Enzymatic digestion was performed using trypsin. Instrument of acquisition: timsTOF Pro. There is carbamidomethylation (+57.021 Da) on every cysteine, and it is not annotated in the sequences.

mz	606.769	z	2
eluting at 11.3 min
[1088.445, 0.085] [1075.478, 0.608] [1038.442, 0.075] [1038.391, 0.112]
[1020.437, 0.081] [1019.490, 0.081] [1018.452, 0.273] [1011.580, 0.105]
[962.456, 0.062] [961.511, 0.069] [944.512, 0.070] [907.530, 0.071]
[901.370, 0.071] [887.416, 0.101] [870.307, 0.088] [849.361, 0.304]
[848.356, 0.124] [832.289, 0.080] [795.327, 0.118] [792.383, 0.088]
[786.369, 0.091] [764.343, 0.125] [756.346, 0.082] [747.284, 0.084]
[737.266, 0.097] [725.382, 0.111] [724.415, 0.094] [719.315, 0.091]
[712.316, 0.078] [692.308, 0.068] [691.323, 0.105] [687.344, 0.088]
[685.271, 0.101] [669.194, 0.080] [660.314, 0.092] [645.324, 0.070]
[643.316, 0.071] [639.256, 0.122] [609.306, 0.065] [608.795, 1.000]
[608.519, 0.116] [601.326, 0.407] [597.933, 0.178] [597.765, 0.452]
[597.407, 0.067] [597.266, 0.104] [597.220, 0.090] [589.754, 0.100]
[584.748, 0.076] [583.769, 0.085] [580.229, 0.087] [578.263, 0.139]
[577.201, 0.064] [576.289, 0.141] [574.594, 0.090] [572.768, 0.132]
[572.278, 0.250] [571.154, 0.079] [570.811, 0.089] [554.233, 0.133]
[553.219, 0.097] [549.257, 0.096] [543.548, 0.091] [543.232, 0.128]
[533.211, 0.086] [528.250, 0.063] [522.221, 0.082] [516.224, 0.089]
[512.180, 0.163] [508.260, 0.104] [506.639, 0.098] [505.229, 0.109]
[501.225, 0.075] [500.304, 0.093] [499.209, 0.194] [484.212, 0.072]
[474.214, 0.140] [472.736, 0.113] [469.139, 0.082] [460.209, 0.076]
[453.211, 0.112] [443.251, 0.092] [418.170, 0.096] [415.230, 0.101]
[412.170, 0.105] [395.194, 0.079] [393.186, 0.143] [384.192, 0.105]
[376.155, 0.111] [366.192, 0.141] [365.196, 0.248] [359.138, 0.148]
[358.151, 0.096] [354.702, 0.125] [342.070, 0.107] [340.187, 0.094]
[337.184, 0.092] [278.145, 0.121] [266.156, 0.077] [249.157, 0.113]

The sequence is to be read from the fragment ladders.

With m/z 606.769 and charge 2+, the precursor has a neutral mass of 1211.523 Da.

Here is the y series, read from the C-terminus and starting from water plus a proton (19.018):
y 393.186: +374.168 = a gap of unknown composition
y 522.221: +129.035 = E
y 848.356: +326.135 = perhaps Y + Y
y 1018.452: +170.096 = a gap consistent with A + V, or G + L/I
y 1075.478: +57.026 = G
Intact peptide (MH+) less the final y ion: 137.05 = H

The b ions, taken from the N-terminus, build up from a proton (1.007):
b 365.196: +364.189 = a gap of unknown composition
b 528.250: +163.054 = Y
b 691.323: +163.073 = Y
b 1038.442: +347.119 = a gap of unknown composition
MH+ minus water minus the last b ion: 156.08 = R

The complement of y 393.186 lies 218.09 from b 1038.442: a gap consistent with A + F, or A + M(+15.99), or M + S

From these steps alone: HG[170.096 Da]YYE[218.09 Da]R.

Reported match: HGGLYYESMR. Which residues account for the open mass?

Gap 170.096 -> GL (170.106)
Gap 218.09 -> SM (218.073)
The peptide's calculated mass is 1211.539 Da.

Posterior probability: 0.99
Interpreted peaks: 365.196 (b4), 376.155 (y3-NH3), 393.186 (y3), 501.225 (y8-NH3++), 522.221 (y4), 528.250 (b5), 597.765 (prec-H2O++), 691.323 (b6), 848.356 (y6), 1018.452 (y8), 1020.437 (b9-H2O), 1038.442 (b9), 1075.478 (y9)